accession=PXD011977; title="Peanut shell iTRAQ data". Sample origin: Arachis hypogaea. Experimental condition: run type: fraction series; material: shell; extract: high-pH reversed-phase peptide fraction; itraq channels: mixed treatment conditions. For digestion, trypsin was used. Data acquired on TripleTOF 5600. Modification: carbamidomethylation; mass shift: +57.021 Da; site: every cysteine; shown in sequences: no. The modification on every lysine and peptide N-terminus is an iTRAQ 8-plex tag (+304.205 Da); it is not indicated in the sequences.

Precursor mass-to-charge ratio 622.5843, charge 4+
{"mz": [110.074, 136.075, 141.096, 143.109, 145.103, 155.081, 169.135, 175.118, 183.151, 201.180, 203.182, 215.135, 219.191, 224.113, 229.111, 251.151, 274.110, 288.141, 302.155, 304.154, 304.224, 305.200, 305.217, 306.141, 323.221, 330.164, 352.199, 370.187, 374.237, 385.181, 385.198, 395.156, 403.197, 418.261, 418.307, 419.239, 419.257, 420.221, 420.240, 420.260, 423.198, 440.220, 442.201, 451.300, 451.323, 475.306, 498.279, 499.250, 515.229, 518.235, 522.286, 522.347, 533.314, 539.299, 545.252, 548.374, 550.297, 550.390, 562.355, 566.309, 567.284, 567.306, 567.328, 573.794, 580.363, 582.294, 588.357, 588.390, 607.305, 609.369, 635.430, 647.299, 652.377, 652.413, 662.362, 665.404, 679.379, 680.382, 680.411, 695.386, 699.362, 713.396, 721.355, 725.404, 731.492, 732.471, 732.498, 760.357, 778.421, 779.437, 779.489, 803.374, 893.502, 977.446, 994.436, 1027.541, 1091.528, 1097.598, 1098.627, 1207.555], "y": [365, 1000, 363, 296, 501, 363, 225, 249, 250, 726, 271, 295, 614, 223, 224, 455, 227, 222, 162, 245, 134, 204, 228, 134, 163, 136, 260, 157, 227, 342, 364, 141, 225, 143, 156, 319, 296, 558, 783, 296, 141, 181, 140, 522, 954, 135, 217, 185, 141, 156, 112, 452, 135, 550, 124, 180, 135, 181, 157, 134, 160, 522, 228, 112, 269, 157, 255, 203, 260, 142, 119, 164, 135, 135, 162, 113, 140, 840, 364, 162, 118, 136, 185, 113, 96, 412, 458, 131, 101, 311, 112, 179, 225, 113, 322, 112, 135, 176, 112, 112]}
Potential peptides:
1) DFLVNESMPGFTLPLAK [99%]
Mods: only the fixed ones
Elemental formula: C101[13C]14H183N25[15N]2O31S
Calculated mass: 2486.3704 Da
Mass error: -25.0 ppm
Intensity explained: 25%
Protein match: PWWP domain-containing protein (Ahy_B05g074535, A0A444YZ68)
Residues: 282-298
Organism: Arachis hypogaea
Residues whose order the peaks leave open: E6-L13
Marked peaks: 305.22 intact tag, 306.14 int GFT, 403.20 int PGFT, 420.24 b1, 451.32 y1, 522.35 y2, 539.30 a2, 567.31 b2, 567.33 y8-NH3^2, 635.43 y3, 652.41 a3, 662.36 b3-H2O, 680.38 b3, 732.50 y4, 779.44 b4, 893.50 b5, 1091.53 b7-H2O